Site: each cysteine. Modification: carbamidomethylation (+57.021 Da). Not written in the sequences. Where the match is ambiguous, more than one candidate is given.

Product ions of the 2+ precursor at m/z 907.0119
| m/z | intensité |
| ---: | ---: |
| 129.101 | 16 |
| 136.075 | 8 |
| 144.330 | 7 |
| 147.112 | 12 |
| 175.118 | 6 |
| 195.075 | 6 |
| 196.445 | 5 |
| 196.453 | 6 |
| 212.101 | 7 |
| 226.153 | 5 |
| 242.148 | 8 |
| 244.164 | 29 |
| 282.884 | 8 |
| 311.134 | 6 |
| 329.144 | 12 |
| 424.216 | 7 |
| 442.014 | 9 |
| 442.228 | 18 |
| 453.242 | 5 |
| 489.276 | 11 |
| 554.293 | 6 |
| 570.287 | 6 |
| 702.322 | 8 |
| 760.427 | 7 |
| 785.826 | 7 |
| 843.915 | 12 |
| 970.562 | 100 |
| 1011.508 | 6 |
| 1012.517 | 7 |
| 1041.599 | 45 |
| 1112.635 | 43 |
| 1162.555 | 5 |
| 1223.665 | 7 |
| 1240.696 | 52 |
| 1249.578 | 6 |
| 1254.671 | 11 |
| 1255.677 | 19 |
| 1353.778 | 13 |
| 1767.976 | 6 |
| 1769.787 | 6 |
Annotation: 175.12 (y1 +R) | 489.28 (y4 +TVN) | 760.43 (y7 +TAV) | 970.56 (y9 +PI) | 1041.60 (y10 +A) | 1112.64 (y11 +A) | 1240.70 (y12 +Q) | 1353.78 (y13 +I) | 1223.67 (y12-NH3) | 442.23 (b5-H2O) | 242.15 (IQ internal)
ID: ISTGTIQAAPITAVTVNR
How sure: fairly confident, 90%
Competing matches: none
Chemical formula: C78H137N23O26
Theoretical neutral mass: 1812.0105 Da
Precursor mass error: -0.7 ppm
Matched intensity: 55%
Backbone bonds with an ion: 8 of 17
Species: Sparus aurata
Order not fixed by the main ion series: I1-T5, P10-I11, T12-V14, T15-N17

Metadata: Source species: Sparus aurata. Digestion was done with trypsin. Data acquired on Q Exactive.